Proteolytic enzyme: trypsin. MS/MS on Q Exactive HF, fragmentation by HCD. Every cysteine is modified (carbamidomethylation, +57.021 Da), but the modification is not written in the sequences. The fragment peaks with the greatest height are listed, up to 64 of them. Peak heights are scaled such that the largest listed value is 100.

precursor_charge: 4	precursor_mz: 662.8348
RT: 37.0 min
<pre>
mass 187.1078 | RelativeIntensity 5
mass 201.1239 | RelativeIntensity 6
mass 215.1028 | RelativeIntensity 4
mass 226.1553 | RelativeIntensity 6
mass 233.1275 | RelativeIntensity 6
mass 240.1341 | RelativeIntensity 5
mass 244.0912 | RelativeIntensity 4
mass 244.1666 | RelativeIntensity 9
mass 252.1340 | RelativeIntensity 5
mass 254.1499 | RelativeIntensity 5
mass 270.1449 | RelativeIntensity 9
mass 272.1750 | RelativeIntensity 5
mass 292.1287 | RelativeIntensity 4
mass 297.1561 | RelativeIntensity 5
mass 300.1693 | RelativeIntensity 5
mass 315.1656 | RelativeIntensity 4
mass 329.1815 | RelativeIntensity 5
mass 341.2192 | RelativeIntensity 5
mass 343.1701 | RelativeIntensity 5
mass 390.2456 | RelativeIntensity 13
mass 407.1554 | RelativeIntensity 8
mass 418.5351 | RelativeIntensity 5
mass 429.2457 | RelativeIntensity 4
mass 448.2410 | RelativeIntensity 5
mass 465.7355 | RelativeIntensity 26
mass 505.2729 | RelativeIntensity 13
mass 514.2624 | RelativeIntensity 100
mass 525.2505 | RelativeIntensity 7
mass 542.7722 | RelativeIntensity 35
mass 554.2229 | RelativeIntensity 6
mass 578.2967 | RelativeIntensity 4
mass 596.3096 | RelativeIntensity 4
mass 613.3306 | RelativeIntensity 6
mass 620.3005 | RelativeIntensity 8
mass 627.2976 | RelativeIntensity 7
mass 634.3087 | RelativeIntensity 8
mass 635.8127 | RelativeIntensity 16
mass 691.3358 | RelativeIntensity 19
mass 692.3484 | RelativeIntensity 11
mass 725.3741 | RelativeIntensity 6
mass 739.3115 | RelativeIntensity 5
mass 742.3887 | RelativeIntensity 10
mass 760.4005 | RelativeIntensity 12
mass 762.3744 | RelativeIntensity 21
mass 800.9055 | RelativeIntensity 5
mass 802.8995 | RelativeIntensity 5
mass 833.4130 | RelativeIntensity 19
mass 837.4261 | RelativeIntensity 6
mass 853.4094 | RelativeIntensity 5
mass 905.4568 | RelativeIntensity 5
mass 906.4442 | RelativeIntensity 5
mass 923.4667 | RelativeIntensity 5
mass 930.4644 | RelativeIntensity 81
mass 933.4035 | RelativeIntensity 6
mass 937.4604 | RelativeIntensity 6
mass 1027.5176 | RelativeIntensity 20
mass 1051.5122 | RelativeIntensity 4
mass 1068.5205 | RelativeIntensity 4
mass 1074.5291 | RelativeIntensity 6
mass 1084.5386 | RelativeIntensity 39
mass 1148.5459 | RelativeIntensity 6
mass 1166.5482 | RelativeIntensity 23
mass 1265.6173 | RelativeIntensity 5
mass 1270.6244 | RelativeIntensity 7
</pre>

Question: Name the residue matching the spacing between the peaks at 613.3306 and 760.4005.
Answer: The spacing comes out at 147.0699. That corresponds to phenylalanine (F), residue mass 147.0684.

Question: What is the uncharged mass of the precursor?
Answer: 2647.310 Da, which is the difference m/z − 1.00728 multiplied by 4.

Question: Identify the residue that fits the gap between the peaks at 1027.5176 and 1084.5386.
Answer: Observed difference: 57.0210. Matching residue: glycine (G). Residue mass: 57.0215.

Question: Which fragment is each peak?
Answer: 187.11 [int(DV-CO)], 215.10 [int(DV)], 240.13 [int(PAA)], 244.09 [int(QD)], 252.13 [int(GPP)], 272.18 [int(LW-CO)], 292.13 [int(YQ)], 297.16 [b(4)-H2O], 300.17 [int(LW)], 315.17 [b(4)], 329.18 [int(GGTL)], 390.25 [y(3)], 407.16 [int(YQD)], 465.74 [y(9)^2], 505.27 [y(4)], 514.26 [y(10)^2], 542.77 [y(11)^2], 554.22 [int(FYQD)], 596.31 [b(7)-NH3], 613.33 [b(7)], 620.30 [y(5)], 627.30 [y(12)-NH3^2], 635.81 [y(12)^2], 691.34 [y(6)], 692.35 [y(13)^2], 742.39 [b(8)-H2O], 760.40 [b(8)], 762.37 [y(7)], 833.41 [y(8)], 905.46 [b(9)-H2O], 906.44 [b(9)-NH3], 923.47 [b(9)], 930.46 [y(9)], 1027.52 [y(10)], 1051.51 [b(10)], 1084.54 [y(11)], 1148.55 [b(11)-H2O], 1166.55 [b(11)], 1265.62 [b(12)], 1270.62 [y(12)]

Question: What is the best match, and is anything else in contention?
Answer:
1. VGGTLGQFYQDVLWGPPAAADDSKR | 99%

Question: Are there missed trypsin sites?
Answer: 1 skipped, after K24.